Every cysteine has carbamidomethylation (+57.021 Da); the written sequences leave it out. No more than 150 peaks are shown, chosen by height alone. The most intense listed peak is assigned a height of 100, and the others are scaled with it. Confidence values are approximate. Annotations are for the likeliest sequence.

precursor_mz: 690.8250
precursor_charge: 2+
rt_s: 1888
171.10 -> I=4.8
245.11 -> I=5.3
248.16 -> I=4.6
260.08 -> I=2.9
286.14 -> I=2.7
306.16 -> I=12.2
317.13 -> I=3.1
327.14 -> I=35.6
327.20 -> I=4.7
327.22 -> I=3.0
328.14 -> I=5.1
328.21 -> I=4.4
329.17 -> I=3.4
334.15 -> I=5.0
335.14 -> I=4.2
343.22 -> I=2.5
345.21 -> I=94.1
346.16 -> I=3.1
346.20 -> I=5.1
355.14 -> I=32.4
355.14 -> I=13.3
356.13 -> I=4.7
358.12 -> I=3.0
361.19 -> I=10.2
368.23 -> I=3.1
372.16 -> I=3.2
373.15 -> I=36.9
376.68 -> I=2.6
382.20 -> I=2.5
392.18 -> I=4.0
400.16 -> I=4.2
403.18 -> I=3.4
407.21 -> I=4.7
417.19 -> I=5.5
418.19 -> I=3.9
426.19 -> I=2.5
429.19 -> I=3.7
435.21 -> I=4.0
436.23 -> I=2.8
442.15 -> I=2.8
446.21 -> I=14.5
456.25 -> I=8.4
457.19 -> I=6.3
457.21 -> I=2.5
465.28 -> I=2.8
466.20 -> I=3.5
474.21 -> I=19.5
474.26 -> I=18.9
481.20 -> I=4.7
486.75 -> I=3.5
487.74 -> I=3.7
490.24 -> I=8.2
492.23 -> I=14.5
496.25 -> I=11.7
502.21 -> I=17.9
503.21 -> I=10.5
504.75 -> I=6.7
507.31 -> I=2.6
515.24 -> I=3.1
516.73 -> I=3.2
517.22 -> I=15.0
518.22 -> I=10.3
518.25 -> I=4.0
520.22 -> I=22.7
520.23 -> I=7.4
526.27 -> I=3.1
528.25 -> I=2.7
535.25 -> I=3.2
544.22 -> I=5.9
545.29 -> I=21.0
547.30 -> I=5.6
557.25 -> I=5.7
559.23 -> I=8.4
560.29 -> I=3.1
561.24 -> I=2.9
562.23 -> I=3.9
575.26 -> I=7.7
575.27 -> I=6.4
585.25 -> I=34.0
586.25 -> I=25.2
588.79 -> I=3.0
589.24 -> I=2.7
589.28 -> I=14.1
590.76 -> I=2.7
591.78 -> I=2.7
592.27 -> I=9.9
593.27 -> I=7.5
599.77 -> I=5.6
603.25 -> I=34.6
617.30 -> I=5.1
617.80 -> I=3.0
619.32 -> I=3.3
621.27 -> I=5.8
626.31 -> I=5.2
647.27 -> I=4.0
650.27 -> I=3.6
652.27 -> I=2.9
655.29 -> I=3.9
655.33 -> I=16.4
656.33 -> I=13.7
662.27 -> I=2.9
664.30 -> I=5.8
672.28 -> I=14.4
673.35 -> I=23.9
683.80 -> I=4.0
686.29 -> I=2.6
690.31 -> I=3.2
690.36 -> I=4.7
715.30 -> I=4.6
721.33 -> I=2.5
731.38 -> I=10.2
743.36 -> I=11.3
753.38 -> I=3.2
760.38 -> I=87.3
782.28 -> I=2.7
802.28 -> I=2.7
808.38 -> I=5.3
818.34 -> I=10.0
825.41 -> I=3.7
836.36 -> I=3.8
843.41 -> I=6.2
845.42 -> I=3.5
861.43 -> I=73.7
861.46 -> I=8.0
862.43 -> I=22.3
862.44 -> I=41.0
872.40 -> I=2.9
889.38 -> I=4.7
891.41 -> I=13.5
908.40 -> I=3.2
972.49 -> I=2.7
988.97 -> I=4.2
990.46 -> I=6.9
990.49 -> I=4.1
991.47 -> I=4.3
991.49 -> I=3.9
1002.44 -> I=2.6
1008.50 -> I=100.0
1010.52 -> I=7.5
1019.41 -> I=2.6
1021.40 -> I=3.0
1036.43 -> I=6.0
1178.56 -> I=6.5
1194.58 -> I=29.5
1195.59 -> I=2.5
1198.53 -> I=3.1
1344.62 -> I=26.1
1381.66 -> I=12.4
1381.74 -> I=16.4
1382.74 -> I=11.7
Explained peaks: y2 +TK = 248.16 | y3 +P = 345.21 | y4 +E = 474.26 | y5 +A = 545.29 | y6 +Q = 673.35 | y7 +S = 760.38 | y8 +T = 861.43 | y9 +F = 1008.50 | y9++ = 504.75 | y10 +W = 1194.58 | y11++ +G = 626.31 | b3 +EGW = 373.15 | b4 +F = 520.22 | b5 +T = 621.27 | b7 +SQ = 836.36 | b9 +AE = 1036.43 | y3-H2O = 327.20 | y4-H2O = 456.25 | y7-NH3 = 743.36 | y9-H2O = 990.49 | y9-NH3++ = 496.25 | y10-H2O++ = 588.79 | y10-NH3++ = 589.28 | y11-H2O++ = 617.30 | b3-H2O = 355.14 | b4-H2O = 502.21 | b5-H2O = 603.25 | b7-H2O = 818.34 | b8-H2O = 889.38 | b9-NH3 = 1019.41 | a4 = 492.23 | a5 = 593.27 | WF-CO internal = 306.16 | WF internal = 334.15 | b4-H2O M+1 = 503.21 | y11-H2O++ M+1 = 617.80 | y8 M+1 = 862.43 | y8 M+1 = 862.44 | y9-H2O M+1 = 991.49 | y10 M+1 = 1195.59
Ranked matches:
1. EGWFTSQAEPTK: very high, 99%
Modified residues: none
Elemental formula: C62H89N15O21
Calculated mass: 1379.6357 Da
Bond coverage: 10 of 11
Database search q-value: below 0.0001
Protein match: DUF4139 domain-containing protein (CCNA_01090, A0A0H3C8L8)
Residues: 298-309
Species: Caulobacter vibrioides

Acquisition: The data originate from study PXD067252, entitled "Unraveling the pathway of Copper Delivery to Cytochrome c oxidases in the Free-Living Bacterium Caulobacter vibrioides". The specimen is from Caulobacter vibrioides NA1000. The sample: strain: NA1000; material: whole cells. Proteins were digested with trypsin. MS used: timsTOF Pro.